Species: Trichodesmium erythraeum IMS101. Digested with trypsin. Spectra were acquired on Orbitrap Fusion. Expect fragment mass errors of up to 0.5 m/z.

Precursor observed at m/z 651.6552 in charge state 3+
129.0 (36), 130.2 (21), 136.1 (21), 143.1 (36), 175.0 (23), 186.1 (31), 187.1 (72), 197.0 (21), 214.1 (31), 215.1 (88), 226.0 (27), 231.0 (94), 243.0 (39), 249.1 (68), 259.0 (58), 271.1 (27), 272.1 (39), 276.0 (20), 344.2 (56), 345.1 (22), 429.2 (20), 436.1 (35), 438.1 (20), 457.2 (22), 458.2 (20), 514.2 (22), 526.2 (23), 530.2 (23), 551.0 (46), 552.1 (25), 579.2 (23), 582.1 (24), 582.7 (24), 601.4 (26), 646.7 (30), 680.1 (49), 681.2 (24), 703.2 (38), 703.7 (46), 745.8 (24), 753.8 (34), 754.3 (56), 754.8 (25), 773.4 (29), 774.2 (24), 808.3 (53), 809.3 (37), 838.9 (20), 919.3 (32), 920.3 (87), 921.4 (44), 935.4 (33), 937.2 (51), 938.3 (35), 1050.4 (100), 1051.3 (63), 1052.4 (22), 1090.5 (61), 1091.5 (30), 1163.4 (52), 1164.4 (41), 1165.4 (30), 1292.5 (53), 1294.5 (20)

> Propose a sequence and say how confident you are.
{"EFGLTLEILEKEDC(cam)EK": 0.99}

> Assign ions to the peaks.
y1-H2O+ at 129.0; a2+ at 249.1; b2-H2O+ or y2-NH3+ at 259.0; y2+ at 276.0; b4-H2O+ at 429.2; y3+ at 436.1; y8++ at 526.2; b5-H2O+ at 530.2; y4+ at 551.0; y9++ at 582.1; y10++ at 646.7; y5+ at 680.1; y5+ iso1 at 681.2; y11++ at 703.7; y12++ at 754.3; y6+ at 808.3; y14++ at 838.9; y7+ at 937.2; y7+ iso1 at 938.3; y8+ at 1050.4; y8+ iso1 at 1051.3; y9+ at 1163.4; y9+ iso1 at 1164.4; y10+ at 1292.5

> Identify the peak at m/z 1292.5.
mz=1292.5; ion=y10+; description=the last 10 residues (EILEKEDCEK), charge 1+

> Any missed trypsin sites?
The enzyme failed to cut after K11, giving a count of 1.